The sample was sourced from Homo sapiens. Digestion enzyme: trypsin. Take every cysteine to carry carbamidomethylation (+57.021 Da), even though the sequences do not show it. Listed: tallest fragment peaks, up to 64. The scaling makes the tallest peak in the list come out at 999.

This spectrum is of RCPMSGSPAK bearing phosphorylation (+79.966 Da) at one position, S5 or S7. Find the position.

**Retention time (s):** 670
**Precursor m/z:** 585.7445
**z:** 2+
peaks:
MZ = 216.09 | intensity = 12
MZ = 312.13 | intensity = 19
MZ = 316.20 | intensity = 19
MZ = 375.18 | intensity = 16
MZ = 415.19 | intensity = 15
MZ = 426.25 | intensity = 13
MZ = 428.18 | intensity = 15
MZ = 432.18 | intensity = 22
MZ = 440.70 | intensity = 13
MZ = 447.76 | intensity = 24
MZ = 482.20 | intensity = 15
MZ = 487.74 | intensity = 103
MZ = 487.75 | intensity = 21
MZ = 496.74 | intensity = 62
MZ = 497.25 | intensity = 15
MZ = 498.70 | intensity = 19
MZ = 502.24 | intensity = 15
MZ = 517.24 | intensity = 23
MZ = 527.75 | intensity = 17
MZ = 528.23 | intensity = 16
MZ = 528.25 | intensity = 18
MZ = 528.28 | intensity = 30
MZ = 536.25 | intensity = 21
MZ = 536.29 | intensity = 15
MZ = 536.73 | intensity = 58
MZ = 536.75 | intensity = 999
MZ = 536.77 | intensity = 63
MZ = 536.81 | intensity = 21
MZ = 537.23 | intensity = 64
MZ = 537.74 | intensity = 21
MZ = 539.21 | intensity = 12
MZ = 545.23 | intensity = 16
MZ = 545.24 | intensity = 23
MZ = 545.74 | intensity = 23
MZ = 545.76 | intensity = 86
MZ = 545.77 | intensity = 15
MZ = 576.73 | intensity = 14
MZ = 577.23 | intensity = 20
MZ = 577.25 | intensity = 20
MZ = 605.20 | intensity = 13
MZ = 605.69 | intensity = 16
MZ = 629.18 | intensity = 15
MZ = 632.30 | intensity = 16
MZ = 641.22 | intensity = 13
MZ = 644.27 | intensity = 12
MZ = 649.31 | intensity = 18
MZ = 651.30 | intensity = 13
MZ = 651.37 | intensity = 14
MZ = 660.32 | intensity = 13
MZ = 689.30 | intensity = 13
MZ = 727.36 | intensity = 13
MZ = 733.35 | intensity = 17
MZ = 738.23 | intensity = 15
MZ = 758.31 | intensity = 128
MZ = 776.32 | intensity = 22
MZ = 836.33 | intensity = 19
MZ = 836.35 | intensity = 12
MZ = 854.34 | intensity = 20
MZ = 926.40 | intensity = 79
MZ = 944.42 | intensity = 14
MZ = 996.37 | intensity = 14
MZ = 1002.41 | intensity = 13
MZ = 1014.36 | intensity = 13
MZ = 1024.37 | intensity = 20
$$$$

The signal assigned to y4 at 482.20 and y5 at 539.21 is compatible with S7 and not with S5. The site is S7, that is, RCPMSGS[Phospho]PAK.

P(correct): 98%
What each peak is:
parent-H3PO4++ 536.75
b7-H3PO4 758.31
b9-H3PO4 926.40
y6-H3PO4 528.28
y8 854.34
parent-NH3++ 577.23
b9 1024.37
y9-H2O++ 498.70
y8-H2O 836.33
b4 545.23
y4 482.20
b8-H3PO4++ 428.18
y9-H2O 996.37
parent-H2O++ 576.73
y9 1014.36
y5 539.21